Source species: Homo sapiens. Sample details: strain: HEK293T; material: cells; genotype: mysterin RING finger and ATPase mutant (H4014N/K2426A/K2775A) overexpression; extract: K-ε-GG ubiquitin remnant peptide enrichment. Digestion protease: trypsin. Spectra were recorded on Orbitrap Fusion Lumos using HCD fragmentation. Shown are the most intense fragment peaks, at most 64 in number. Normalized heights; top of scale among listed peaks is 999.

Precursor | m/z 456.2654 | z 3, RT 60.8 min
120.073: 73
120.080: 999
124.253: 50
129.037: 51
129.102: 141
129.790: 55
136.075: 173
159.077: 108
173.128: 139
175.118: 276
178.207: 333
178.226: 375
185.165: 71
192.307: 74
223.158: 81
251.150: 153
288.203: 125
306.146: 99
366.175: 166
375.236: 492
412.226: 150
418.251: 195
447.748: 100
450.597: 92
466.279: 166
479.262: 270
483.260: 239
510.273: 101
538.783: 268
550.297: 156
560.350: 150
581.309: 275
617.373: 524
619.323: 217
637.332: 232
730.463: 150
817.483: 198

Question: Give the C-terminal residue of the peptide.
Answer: R, arginine.

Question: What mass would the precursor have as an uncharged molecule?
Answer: (m/z − 1.00728) × 3 = 1365.774 Da.

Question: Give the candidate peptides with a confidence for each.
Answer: HLDLASLK[+114.0429]SIR (99%)

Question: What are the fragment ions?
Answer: 175.118 [y1]; 288.203 [y2]; 375.236 [y3]; 617.373 [y4]; 730.463 [y5]; 817.483 [y6]; 251.150 [b2]; 366.175 [b3]; 479.262 [b4]; 550.297 [b5]; 637.332 [b6]; 619.323 [b6-H2O]; 223.158 [a2]; 450.597 [parent-NH3^3]; 159.077 [int AS]

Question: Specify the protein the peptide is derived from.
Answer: Retinol dehydrogenase 13 (RDH13, Q8NBN7), residues 95 to 105.

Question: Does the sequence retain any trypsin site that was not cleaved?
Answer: No site was missed.

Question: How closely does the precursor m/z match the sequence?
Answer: Referenced to the computed m/z of 456.2649, the error is +1.1 ppm.

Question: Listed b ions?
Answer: b2, b3, b4, b5 and b6.